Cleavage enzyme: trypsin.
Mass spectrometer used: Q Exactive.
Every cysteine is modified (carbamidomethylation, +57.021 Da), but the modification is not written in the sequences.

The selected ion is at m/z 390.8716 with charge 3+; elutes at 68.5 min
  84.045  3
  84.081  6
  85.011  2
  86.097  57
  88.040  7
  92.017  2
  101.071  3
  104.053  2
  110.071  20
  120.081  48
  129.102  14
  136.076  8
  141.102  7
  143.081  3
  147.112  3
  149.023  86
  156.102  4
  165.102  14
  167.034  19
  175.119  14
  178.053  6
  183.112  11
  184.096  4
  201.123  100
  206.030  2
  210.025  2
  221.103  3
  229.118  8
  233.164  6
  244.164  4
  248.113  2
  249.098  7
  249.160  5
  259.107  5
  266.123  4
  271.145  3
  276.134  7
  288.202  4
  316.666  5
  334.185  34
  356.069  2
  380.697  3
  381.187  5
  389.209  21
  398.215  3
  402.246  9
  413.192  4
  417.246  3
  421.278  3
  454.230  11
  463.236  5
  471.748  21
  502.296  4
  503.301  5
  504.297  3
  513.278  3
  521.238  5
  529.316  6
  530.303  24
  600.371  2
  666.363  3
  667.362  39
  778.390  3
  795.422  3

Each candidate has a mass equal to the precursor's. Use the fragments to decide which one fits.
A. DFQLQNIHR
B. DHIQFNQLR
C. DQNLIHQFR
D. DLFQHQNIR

D
How many b and y ions match? 3 for A, 3 for B, 1 for C and 10 for D.

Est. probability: 0.99
Peak labels: 84.045 [imm Q-17]; 86.097 [imm L/I]; 88.040 [a1]; 101.071 [imm Q]; 110.071 [imm H]; 120.081 [imm F]; 175.119 [y1]; 201.123 [a2]; 229.118 [b2]; 266.123 [int. QH]; 276.134 [int. FQ]; 288.202 [y2]; 334.185 [y5(2+)]; 398.215 [y6(2+)]; 402.246 [y3]; 413.192 [int. FQH]; 463.236 [y7-17(2+)]; 471.748 [y7(2+)]; 513.278 [y4-17]; 530.303 [y4]; 667.362 [y5]; 778.390 [y6-17]; 795.422 [y6]